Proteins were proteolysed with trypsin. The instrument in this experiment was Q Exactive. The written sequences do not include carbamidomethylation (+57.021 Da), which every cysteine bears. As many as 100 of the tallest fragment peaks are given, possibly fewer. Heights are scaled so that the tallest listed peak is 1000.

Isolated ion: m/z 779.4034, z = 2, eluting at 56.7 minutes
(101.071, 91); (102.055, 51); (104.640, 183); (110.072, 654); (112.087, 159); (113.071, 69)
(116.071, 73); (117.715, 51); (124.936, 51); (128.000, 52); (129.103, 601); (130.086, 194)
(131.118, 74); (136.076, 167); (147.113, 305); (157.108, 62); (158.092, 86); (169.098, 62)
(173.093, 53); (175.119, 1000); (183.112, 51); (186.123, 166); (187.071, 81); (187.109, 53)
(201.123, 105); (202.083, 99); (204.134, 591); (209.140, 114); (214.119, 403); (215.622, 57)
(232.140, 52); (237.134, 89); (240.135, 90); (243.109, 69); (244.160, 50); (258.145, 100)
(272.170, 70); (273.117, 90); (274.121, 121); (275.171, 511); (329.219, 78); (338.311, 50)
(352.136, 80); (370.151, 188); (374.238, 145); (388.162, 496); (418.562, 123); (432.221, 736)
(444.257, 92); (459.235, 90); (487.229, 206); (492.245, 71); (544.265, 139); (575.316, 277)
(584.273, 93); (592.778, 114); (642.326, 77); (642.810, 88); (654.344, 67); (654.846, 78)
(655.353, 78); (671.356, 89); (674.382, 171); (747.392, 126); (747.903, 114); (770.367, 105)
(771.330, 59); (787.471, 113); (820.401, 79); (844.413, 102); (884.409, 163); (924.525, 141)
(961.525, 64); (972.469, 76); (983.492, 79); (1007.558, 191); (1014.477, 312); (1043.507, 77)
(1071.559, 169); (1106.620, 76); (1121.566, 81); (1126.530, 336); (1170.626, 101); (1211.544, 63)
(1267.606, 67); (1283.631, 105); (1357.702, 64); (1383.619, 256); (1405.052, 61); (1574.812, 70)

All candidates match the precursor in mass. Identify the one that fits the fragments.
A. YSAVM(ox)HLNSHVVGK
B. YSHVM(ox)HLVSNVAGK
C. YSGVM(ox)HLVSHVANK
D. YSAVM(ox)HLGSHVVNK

Candidate B: YSHVM(ox)HLVSNVAGK. Tally of matched b and y ions: 3 for A, 20 for B, 3 for C and 2 for D.

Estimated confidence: high
Annotation: 110.072 (imm H) | 129.103 (y(1)-H2O) | 204.134 (y(2)) | 275.171 (y(3)) | 388.162 (b(3)) | 147.113 (y(1)) | 575.316 (y(6)) | 487.229 (b(4)) | 130.086 (y(1)-NH3) | 1007.558 (y(10)-CH4SO) | 370.151 (b(3)-H2O) | 674.382 (y(7)) | 1071.559 (y(10)) | 136.076 (imm Y) | 186.123 (y(2)-H2O) | 884.409 (b(7)) | 374.238 (y(4)) | 924.525 (y(9)) | 747.392 (parent-CH4SO^2+) | 592.778 (b(10)^2+) | 787.471 (y(8)) | 1283.631 (b(11)) | 1170.626 (y(11)) | 258.145 (y(3)-NH3) | 584.273 (b(10)-NH3^2+) | 459.235 (a(4)) | 983.492 (b(8)) | 655.353 (y(12)^2+ 2nd isotope) | 654.846 (y(12)^2+ isotope) | 642.326 (b(11)^2+) | 492.245 (b(8)^2+) | 654.344 (y(12)^2+) | 771.330 (b(6)) | 187.109 (y(2)-NH3)
Probable second peptide in the scan: ICNRPEQIDAADR, 2+, precursor 779.38. Ions: 175.119 (y(1)) | 274.121 (b(2)) | 432.221 (y(4)) | 544.265 (b(4)) | 770.367 (b(6)) | 1126.530 (b(9))